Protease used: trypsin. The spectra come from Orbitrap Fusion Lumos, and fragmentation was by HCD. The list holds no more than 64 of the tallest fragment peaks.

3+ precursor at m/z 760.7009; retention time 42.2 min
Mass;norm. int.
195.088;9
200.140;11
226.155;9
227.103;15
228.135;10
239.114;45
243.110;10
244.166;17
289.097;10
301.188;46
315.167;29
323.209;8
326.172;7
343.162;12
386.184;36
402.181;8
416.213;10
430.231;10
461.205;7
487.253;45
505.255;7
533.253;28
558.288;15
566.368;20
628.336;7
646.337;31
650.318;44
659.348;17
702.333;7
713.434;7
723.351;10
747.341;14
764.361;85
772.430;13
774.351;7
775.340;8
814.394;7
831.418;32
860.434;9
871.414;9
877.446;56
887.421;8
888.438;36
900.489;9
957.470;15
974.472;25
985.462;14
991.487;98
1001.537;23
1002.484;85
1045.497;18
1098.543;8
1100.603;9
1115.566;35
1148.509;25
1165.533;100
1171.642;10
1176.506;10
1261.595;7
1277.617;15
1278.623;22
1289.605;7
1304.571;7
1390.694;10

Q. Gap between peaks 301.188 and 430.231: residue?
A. The match is glutamate (E): gap 129.043, residue mass 129.043.

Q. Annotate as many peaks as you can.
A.
| m/z | ion |
|---|---|
| 244.166 | y2 |
| 301.188 | y3 |
| 430.231 | y4 |
| 487.253 | y5 |
| 650.318 | y6 |
| 764.361 | y7 |
| 877.446 | y8 |
| 991.487 | y9 |
| 1165.533 | y10 |
| 1278.623 | y11 |
| 239.114 | b2 |
| 386.184 | b3 |
| 533.253 | b4 |
| 646.337 | b5 |
| 831.418 | b7 |
| 416.213 | b7++ |
| 888.438 | b8 |
| 1002.484 | b9 |
| 1115.566 | b10 |
| 558.288 | b10++ |
| 1289.605 | b11 |
| 702.333 | b12++ |
| 226.155 | y2-H2O |
| 1148.509 | y10-NH3 |
| 1261.595 | y11-NH3 |
| 814.394 | b7-NH3 |
| 871.414 | b8-NH3 |
| 985.462 | b9-NH3 |
| 1098.543 | b10-NH3 |
| 505.255 | a4 |
| 200.140 | internal LN-CO |
| 228.135 | internal LN |
| 243.110 | internal NAG |
| 289.097 | internal C(pam)N |
| 402.181 | internal NLC(pam) |

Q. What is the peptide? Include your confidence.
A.
- THFFLNAGNLC(pam)NLNYGEGPK | 90%

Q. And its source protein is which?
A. Sorting and assembly machinery component 50 homolog (SAMM50, Q9Y512), residues 393 to 412.